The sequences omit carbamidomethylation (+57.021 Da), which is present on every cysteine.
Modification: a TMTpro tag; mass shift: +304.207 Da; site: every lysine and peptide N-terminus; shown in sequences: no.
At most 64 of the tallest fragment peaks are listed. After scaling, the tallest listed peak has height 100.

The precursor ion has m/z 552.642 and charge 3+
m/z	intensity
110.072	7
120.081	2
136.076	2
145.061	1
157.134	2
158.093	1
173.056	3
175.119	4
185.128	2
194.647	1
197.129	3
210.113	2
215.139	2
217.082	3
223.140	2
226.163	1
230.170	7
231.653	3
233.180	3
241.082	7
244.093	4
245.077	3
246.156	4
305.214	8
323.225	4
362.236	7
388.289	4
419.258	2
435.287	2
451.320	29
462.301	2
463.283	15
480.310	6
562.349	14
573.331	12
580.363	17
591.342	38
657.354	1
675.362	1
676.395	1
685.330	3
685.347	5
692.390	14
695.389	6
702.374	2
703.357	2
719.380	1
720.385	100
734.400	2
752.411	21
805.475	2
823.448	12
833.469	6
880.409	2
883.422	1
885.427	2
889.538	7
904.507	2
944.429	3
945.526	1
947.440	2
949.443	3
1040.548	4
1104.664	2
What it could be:
#1 GTQEIAGDEK [99%]
Modified residues: only the fixed ones
Formula: C58[13C]14H120N14[15N]4O25
Calculated monoisotopic mass: 1654.9023 Da
Intensity explained: 76%
Bond coverage: 9 of 9
Protein match: Titin (TTN, A0A9F5I8Y1)
Protein's organism: Python bivittatus
Precursor neutral mass: 1654.904 Da
Labelled peaks: 451.32 is y1, 226.16 is y1^2+, 580.36 is y2, 695.39 is y3, 752.41 is y4, 823.45 is y5, 362.24 is b1, 463.28 is b2, 591.34 is b3, 720.39 is b4, 833.47 is b5, 904.51 is b6, 562.35 is y2-H2O, 734.40 is y4-H2O, 573.33 is b3-H2O, 702.37 is b4-H2O, 703.36 is b4-NH3, 435.29 is a2, 692.39 is a4, 805.48 is a5, 145.06 is int(GD-CO), 157.13 is int(IA-CO), 173.06 is int(GD), 185.13 is int(IA), 217.08 is int(DE-CO), 244.09 is int(AGD), 245.08 is int(DE), 305.21 is tag ion

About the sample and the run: The sample under study is from Python bivittatus. Conditions of this sample: material: heart ventricle tissue; mixed: pooled feeding timepoints (TMT multiplex). The proteins underwent trypsin digestion. The mass spectrometer used for acquisition was Q Exactive HF-X. Peaks come from MaxQuant's processed lists, in which most multiply charged fragments are given as 1+.